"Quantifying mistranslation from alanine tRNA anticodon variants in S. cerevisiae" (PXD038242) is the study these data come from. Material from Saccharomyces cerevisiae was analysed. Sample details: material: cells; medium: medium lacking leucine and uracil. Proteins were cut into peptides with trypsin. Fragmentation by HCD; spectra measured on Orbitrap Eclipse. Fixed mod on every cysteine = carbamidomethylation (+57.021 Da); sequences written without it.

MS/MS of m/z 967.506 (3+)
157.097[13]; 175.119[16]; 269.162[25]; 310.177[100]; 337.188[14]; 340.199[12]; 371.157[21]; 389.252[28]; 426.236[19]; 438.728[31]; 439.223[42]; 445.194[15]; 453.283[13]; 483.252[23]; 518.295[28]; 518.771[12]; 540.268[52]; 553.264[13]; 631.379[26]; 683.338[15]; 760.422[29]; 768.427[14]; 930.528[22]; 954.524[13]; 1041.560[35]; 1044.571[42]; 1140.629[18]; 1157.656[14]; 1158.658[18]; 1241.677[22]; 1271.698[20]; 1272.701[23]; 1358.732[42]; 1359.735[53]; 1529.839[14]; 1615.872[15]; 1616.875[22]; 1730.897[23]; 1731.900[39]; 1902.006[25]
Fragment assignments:
ion	m/z
y2	269.162
y3	340.199
y4	453.283
y7	768.427
y9	954.524
y10	1041.560
y11	1140.629
y12	1241.677
Match: GIVTYAAK[Acetyl]ETNPGTDVTVSSVESVLAHL
Probability: 0.90
Mods: acetylation on K8 | Theoretical neutral mass: 2899.4815 Da | Taxon: Saccharomyces cerevisiae | Neutral mass: 2899.496 Da | Specificity: one end was not made by the enzyme | Order not shown by the fragments: G1-V16, S20-V21, E22-V24, H27-L28